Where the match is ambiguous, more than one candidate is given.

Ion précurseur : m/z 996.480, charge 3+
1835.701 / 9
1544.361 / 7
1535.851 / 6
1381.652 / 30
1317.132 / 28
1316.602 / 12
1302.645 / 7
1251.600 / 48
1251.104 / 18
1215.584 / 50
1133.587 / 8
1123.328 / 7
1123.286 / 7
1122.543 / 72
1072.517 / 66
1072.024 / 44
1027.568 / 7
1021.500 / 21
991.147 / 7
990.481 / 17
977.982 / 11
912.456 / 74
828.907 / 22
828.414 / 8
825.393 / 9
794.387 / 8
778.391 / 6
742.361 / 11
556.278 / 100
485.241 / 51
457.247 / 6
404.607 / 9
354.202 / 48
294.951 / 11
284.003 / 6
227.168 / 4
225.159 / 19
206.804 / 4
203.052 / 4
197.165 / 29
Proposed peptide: (ac)-LAEMAWTTSMPAPTTTTPEEEERPLR
Probability correct: 90%
Modified residues: acetylation on the N-terminus | Formula: C128H203N33O45S2 | Monoisotopic mass: 2986.4052 Da | Explained intensity: 47% | From protein: Soluble scavenger receptor cysteine-rich domain-containing protein SSC5D (SSC5D, A1L4H1) | Protein positions: 1545-1570 | Measured neutral mass: 2986.418 Da
Assigned peaks:
y14^2+: 828.414
y16^2+: 912.456
y17^2+: 977.982
precursor-H2O^3+: 990.481
y18^2+: 1021.500
y19^2+: 1072.024
y19^2+ isotope: 1072.517
y20^2+: 1122.543
y21^2+: 1215.584
y22^2+: 1251.104
y22^2+ isotope: 1251.600

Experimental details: The origin of the sample is Homo sapiens. Proteolysis was carried out with trypsin. These are HCD spectra.